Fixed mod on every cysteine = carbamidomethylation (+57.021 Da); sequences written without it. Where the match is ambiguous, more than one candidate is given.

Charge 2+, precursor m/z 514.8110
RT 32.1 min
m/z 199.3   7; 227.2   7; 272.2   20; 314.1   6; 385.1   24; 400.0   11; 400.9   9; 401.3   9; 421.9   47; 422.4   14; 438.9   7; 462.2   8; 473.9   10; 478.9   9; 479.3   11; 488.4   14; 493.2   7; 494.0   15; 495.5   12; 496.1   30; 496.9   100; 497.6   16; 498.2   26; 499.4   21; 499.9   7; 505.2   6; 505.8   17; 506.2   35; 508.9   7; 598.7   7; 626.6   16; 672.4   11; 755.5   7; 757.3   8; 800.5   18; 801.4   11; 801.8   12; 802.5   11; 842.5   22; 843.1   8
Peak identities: 272.2 -> y2 +PR, 626.6 -> y5 +LKI, 755.5 -> y6 +E, 842.5 -> y7 +S, 421.9 -> y7²⁺, 757.3 -> b7, 498.2 -> b5-H2O, 385.1 -> y3 or b4-H2O, 506.2 -> parent-H2O²⁺
ID: SVSELKIPR
P(correct): 99%
Elemental formula: C45H81N13O14
Calculated mass: 1027.6026 Da
Bond coverage: 4 of 8
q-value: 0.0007
Precursor neutral mass: 1027.607 Da

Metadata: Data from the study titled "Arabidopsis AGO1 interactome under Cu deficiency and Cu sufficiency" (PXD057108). The sample comes from Arabidopsis thaliana. Conditions of this sample: strain: Col-0; material: seedlings; time: 12 days growth; extract: Strep-Tactin affinity purification of TST-AGO1 complexes. Proteins were proteolysed with trypsin. Data were collected with CID fragmentation on Orbitrap Fusion. The fragment scans are low resolution (about ±0.5 m/z).